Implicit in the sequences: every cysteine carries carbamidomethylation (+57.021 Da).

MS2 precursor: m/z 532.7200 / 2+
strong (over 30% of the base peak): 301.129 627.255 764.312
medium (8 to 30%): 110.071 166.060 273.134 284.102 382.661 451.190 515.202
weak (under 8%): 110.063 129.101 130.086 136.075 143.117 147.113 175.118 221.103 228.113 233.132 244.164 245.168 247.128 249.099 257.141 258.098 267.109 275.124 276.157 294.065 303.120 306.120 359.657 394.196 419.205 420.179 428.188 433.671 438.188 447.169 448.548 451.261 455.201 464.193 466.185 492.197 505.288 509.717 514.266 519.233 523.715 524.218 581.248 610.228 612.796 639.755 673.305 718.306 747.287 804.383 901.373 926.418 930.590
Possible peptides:
1. YHHYCT[Formyl]R (confidence 90%)
Molecular formula: C46H61N15O13S
Monoisotopic mass: 1063.4294 Da
Mass error: -3.7 ppm
Bonds covered: 5 of 6
Taxon: Homo sapiens
Measured neutral mass: 1063.425 Da
Labelled peaks:
mz,ion
110.071,imm. H
136.075,imm. Y
175.118,y1
247.128,HH-CO internal
273.134,a2
275.124,HH internal
301.129,b2
382.661,y5^2
420.179,b3-H2O
438.188,b3
447.169,y3-NH3
451.190,y6^2
464.193,y3
523.715,p-H2O^2
610.228,y4-NH3
627.255,y4
747.287,y5-NH3
764.312,y5
901.373,y6

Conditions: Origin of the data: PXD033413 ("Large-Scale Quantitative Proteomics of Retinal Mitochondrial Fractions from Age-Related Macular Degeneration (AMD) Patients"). Species sampled: Homo sapiens. For digestion, trypsin was used. Measured on Orbitrap Fusion Lumos.